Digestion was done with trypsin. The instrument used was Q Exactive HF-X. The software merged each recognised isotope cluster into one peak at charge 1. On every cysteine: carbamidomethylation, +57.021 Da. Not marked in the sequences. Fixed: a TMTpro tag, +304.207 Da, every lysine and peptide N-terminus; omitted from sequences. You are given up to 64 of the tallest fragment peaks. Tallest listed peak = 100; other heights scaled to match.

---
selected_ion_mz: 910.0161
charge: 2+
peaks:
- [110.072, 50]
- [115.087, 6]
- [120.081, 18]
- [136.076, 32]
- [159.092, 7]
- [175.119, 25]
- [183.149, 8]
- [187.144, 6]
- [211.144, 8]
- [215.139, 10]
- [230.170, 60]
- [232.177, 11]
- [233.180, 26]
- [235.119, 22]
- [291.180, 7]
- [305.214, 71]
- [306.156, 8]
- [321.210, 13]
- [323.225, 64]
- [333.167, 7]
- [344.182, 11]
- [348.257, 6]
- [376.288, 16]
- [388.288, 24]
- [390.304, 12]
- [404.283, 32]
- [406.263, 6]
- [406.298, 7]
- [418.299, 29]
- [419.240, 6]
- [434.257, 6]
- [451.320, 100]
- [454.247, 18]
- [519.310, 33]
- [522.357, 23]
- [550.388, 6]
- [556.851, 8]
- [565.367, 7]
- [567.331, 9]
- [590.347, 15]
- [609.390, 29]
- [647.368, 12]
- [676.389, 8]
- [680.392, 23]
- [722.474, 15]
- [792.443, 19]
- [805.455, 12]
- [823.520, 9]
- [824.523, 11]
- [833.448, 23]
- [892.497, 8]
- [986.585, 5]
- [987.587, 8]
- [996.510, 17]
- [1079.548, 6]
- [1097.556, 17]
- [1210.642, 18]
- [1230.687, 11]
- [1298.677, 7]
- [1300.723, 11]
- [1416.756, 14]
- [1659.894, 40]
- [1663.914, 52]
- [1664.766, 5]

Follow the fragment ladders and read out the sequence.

Neutral precursor mass: 1818.018 Da, from m/z 910.0161 at charge 2+.

y series, read from the C-terminus, starting from water plus a proton (19.018):
y1 451.320: +432.302 = K(+304.21)
y2 522.357: +71.037 = A
y3 609.390: +87.033 = S
y4 722.474: +113.084 = L/I
y5 823.520: +101.046 = T
y6 986.585: +163.065 = Y
y? 1300.723: +314.138 = possibly Q + W (order not shown)
MH+ exceeds the last y ion by 518.30, corresponding to possibly D + V, after taking off the terminal +304.21 (order not shown)

Stepping through the b ions from the N-terminus, beginning from a proton (1.007):
b1 404.283: +403.276 = V with the terminal +304.21
b2 519.310: +115.027 = D
b3 590.347: +71.037 = A
b4 647.368: +57.021 = G
b5 833.448: +186.080 = W
b6 996.510: +163.062 = Y
b7 1097.556: +101.046 = T
b8 1210.642: +113.086 = L/I
Remainder from the last b ion to MH+ minus water: 590.37 = an unread stretch

The sequence assigned to this spectrum is VDAGWYTLSAK, and its computed mass is 1818.017 Da. Note that the steps do not separate L from I.

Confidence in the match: almost certain, 99%
Peaks accounted for:
Imm-Y 136.08
Imm-W 159.09
intact tag 305.21
a1 376.29
b1 404.28
y1 451.32
b2 519.31
y2 522.36
b3 590.35
y3 609.39
b4 647.37
y4 722.47
a5 805.46
y5 823.52
b5 833.45
y6 986.59
b6 996.51
b7-H2O 1079.55
b7 1097.56
b8 1210.64
y9 1300.72